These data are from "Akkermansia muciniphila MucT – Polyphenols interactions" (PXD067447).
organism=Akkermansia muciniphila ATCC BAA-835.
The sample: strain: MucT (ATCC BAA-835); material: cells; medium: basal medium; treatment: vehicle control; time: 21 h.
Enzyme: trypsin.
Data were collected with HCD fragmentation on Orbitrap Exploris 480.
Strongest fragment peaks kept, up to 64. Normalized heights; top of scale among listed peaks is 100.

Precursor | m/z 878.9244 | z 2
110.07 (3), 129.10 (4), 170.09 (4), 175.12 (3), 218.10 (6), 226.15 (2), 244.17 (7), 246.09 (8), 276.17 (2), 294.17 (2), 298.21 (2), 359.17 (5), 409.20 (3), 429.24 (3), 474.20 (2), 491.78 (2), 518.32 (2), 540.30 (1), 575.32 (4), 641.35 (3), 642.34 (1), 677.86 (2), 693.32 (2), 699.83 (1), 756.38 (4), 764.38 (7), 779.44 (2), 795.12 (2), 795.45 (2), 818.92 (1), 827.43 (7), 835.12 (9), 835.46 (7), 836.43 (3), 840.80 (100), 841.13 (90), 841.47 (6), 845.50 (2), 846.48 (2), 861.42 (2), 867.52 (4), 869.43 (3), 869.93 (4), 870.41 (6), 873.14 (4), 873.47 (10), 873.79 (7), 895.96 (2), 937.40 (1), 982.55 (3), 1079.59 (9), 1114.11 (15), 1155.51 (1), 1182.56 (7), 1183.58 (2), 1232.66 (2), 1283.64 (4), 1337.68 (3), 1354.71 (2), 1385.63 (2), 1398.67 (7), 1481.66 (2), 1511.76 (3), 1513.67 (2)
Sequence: NMLDTCPDGFKYKPK
Probability: 0.99
Also possible: -
PTMs: none
Molecular formula: C78H121N19O23S2
Calculated mass: 1755.8324 Da
Mass error: +1.0 ppm
From protein: Uncharacterized protein (Amuc_2112, B2UPP3)
Matched peaks: {"244.17": "y2", "867.52": "y7", "1079.59": "y9", "540.30": "y9 2+", "1283.64": "y11", "642.34": "y11 2+", "1398.67": "y12", "699.83": "y12 2+", "1511.76": "y13", "756.38": "y13 2+", "246.09": "b2", "359.17": "b3", "474.20": "b4", "1513.67": "b13", "129.10": "y1-H2O", "226.15": "y2-H2O", "218.10": "a2", "869.93": "precursor-H2O 2+", "870.41": "precursor-NH3 2+"}
Probable second peptide in the scan: DHRPLLLHPAMPASIEINNRGQR (3+), giving y1 175.12, b3 409.20, b7 845.50, b8 982.55, y12 1354.71